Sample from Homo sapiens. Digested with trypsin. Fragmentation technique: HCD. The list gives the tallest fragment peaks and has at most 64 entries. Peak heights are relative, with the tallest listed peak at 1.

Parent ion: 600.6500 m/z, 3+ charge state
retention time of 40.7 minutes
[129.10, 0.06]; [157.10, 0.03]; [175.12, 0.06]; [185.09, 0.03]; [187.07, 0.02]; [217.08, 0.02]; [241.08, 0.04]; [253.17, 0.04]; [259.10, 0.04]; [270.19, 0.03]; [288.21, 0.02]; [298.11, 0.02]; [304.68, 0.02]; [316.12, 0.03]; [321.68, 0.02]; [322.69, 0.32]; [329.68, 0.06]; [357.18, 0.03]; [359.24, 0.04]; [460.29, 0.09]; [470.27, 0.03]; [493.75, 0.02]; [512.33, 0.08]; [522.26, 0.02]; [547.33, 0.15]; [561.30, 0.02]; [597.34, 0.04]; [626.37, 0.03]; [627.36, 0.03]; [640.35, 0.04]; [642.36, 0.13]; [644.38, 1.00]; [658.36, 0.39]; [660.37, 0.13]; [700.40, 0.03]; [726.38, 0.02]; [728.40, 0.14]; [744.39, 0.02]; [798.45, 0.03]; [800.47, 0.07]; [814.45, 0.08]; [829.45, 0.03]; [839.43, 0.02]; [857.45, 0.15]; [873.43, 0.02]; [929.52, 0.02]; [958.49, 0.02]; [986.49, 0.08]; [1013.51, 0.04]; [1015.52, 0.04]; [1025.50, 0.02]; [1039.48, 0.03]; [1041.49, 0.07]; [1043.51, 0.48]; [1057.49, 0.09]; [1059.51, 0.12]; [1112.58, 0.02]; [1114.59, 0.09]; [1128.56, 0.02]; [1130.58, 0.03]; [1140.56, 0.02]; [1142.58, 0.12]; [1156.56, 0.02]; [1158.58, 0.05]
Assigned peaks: 175.12 y1 +R | 288.21 y2 +I | 359.24 y3 +A | 460.29 y4 +T | 547.33 y5 +S | 644.38 y6 +P | 322.69 y6^2+ | 800.47 y8 +GV | 929.52 y9 +E | 270.19 y2-H2O | 626.37 y6-H2O | 627.36 y6-NH3 | 1142.58 y11-NH3 | 357.18 PSTA internal | 470.27 PSTAI internal
Best match: [Acetyl]-IRLDTETEGVPSTAIR
Confidence: 90%
Other candidates: none found
Modified residues: acetylation on the N-terminus; Chemical formula: C76H130N22O28; Mass error: -7.9 ppm; Explained intensity: 40%; Backbone bonds with an ion: 8 of 15; From protein: Cyclin-dependent kinase 2 (CDK2, P24941); Location: 35-50; Protein's organism: Homo sapiens; Measured neutral mass: 1798.928 Da